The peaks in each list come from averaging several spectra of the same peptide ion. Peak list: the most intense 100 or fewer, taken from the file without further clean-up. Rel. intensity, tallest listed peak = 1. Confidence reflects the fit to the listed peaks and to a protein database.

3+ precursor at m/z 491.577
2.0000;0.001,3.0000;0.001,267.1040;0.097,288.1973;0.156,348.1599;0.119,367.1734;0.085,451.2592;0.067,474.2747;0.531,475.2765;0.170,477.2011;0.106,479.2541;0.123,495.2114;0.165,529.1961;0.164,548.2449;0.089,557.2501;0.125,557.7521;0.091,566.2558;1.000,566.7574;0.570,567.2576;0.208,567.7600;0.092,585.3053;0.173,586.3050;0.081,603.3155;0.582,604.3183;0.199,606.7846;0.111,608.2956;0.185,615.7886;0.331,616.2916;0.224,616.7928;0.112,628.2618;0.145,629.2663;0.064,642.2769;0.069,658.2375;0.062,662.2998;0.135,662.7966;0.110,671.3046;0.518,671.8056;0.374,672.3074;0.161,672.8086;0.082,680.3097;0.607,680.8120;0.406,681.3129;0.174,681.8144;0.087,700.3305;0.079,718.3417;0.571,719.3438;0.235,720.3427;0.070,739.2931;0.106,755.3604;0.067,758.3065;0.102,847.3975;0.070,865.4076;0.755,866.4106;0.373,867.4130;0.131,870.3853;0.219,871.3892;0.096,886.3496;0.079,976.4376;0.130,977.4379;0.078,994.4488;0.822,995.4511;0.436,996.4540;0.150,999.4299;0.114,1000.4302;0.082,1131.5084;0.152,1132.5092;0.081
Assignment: LEVHEFDEWIR, 0.99
Elemental formula: C68H97N17O20
Theoretical neutral mass: 1471.7096 Da
Bond coverage: 9 of 10
Identified fragments: y2 (288.1973); y3 (474.2747); y4 (603.3155); y5 (718.3417); y6 (865.4076); y7 (994.4488); y8 (1131.5084); y8 2+ (566.2558); y9 2+ (615.7886); y10 2+ (680.3097); b4 (479.2541); b5 (608.2956); b6 (755.3604); b7 (870.3853); b8 (999.4299); y4-H2O (585.3053); y5-H2O (700.3305); y6-H2O (847.3975); y7-H2O (976.4376); y8-H2O 2+ (557.2501); y9-H2O 2+ (606.7846); y10-H2O 2+ (671.3046); a4 (451.2592); int. HE (267.1040); int. EVHE (495.2114); int. HEFD (529.1961); y3 iso1 (475.2765); y8-H2O 2+ iso1 (557.7521); y8 2+ iso1 (566.7574); y8 2+ iso2 (567.2576); y8 2+ iso3 (567.7600); y4-H2O iso1 (586.3050); y4 iso1 (604.3183); y9 2+ iso1 (616.2916); y9 2+ iso2 (616.7928); y10-H2O 2+ iso1 (671.8056); y10-H2O 2+ iso2 (672.3074); y10-H2O 2+ iso3 (672.8086); y10 2+ iso1 (680.8120); y10 2+ iso2 (681.3129); y10 2+ iso3 (681.8144); y5 iso1 (719.3438); y5 iso2 (720.3427); y6 iso1 (866.4106); y6 iso2 (867.4130); b7 iso1 (871.3892); y7-H2O iso1 (977.4379); y7 iso1 (995.4511); y7 iso2 (996.4540); b8 iso1 (1000.4302); y8 iso1 (1132.5092)

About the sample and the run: The sample was taken from Zea mays. The fragmentation method was CID.